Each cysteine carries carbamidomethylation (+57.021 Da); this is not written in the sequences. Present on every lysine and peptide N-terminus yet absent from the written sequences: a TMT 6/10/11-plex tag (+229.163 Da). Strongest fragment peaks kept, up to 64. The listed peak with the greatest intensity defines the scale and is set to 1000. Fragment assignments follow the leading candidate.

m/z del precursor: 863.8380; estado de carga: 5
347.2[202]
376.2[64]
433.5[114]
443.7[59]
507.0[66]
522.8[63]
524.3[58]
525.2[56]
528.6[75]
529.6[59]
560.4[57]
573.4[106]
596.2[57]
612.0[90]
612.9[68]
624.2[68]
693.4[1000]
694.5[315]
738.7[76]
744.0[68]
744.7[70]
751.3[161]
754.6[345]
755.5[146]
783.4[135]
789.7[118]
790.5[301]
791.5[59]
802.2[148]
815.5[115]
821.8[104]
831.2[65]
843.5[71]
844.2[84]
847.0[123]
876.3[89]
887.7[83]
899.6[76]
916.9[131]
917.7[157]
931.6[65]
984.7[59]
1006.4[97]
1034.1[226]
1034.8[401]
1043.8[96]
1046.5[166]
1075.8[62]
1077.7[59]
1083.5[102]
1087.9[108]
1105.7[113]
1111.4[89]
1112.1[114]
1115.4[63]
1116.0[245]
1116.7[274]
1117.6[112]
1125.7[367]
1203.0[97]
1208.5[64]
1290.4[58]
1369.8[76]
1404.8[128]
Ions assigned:
376.2 y1 +K
433.5 y2 +G
596.2 y3 +Y
693.4 y4 +P
347.2 y4^2
984.7 y6 +YQ
528.6 y7^2 +A
754.6 y11^2
1034.1 y16^2
802.2 b10^2
1046.5 b13^2 +T[Phospho]FC
1404.8 b20^2
843.5 b11-98^2
916.9 b12-98^2
1116.0 b15-18^2
694.5 y4 iso1
Best match: ENIWDGVTTKT[Phospho]FCGTPDYIAPEIIAYQPYGK
Conf.: long shot
Other candidates: ENIWDGVTT[Phospho]KTFCGTPDYIAPEIIAYQPYGK (long shot); ENIWDGVT[Phospho]TKTFCGTPDYIAPEIIAYQPYGK (long shot); ENIWDGVTTKTFCGT[Phospho]PDYIAPEIIAYQPYGK (long shot)
The peaks do not settle the modification site.
From protein: Protein kinase C beta type (Prkcb, P68404)
Protein positions: 490-520
Species: Mus musculus

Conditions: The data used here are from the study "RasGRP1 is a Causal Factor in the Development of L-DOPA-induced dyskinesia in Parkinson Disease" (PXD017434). Sample organism: Mus musculus. The peptides result from digestion with trypsin. These are CID spectra acquired on Orbitrap Fusion. Fragment tolerance: 0.5 m/z.